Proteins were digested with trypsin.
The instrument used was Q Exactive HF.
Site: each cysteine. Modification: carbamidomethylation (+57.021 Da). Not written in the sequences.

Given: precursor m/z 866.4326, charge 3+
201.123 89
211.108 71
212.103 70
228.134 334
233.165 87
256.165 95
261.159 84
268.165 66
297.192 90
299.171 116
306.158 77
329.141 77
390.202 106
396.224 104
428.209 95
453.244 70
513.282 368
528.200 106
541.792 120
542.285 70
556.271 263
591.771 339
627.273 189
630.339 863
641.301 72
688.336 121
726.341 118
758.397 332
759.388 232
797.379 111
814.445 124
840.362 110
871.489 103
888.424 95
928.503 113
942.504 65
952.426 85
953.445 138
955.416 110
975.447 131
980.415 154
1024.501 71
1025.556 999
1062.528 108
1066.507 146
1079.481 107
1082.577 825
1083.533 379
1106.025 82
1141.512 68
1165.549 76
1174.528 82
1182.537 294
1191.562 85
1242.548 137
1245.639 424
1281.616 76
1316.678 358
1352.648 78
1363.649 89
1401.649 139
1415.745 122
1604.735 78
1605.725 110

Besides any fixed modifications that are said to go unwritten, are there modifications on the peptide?
Nope.

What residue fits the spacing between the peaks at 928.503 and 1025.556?
The residue mass of proline (P) is 97.053, which matches the gap of 97.053.

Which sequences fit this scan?
1. VQAEQPNDSNVVAYGPGLQPQMVR, probability 99%

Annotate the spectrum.
- 211.108: b2-NH3
- 212.103: int. PN
- 228.134: b2
- 268.165: int. PGL
- 299.171: b3
- 396.224: int. PGLQ
- 428.209: b4
- 513.282: y9²⁺
- 541.792: y10²⁺
- 556.271: b5
- 627.273: int. PNDSNV
- 630.339: y5
- 758.397: y6
- 871.489: y7
- 928.503: y8
- 1025.556: y9
- 1082.577: y10
- 1182.537: b11
- 1245.639: y11
- 1281.616: b12
- 1316.678: y12
- 1352.648: b13
- 1415.745: y13
Another precursor seems to contribute: AAIITAEGDAQAASMLAK (2+), giving b3 256.165, y11 1062.528, y12 1191.562, y14 1363.649